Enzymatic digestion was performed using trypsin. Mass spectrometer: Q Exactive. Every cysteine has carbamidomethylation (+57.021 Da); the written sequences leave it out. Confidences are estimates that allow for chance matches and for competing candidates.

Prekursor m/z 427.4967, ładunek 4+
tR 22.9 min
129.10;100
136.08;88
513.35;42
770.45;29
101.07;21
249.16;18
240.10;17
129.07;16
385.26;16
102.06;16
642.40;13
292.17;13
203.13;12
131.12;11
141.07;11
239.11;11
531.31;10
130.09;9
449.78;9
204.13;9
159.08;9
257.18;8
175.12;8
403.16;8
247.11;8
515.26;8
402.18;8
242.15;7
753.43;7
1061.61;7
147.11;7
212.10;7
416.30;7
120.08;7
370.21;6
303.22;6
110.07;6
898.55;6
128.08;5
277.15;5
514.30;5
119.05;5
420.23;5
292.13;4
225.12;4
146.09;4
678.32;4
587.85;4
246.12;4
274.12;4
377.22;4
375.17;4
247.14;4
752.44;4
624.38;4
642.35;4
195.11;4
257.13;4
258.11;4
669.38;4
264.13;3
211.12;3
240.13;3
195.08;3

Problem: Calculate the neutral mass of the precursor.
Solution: 1705.958 Da = 4 × (m/z − 1.00728).

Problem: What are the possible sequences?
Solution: IQQYIYKQEPIRK - 99%

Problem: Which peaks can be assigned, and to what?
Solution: 147.11 is y(1), 303.22 is y(2), 416.30 is y(3), 513.35 is y(4), 257.18 is y(4)++, 642.40 is y(5), 770.45 is y(6), 898.55 is y(7), 449.78 is y(7)++, 1061.61 is y(8), 531.31 is y(8)++, 587.85 is y(9)++, 669.38 is y(10)++, 242.15 is b(2), 370.21 is b(3), 129.10 is y(1)-H2O, 130.09 is y(1)-NH3, 624.38 is y(5)-H2O, 752.44 is y(6)-H2O, 753.43 is y(6)-NH3, 377.22 is y(6)-NH3++, 225.12 is b(2)-NH3, 515.26 is b(4)-H2O, 240.10 is int(QE-H2O), 249.16 is int(YI-CO), 257.13 is int(QQ), 258.11 is int(QE), 264.13 is int(QY-CO), 277.15 is int(YI), 292.13 is int(QY), 292.17 is int(YK), 420.23 is int(YKQ), 101.07 is immonium Q, 102.06 is immonium E, 136.08 is immonium Y

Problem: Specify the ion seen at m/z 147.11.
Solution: What appears at m/z 147.11 is y(1), namely the last residue (K), charge 1+.

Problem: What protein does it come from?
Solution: SMB domain-containing protein (F6VTD3), residues 234 to 246.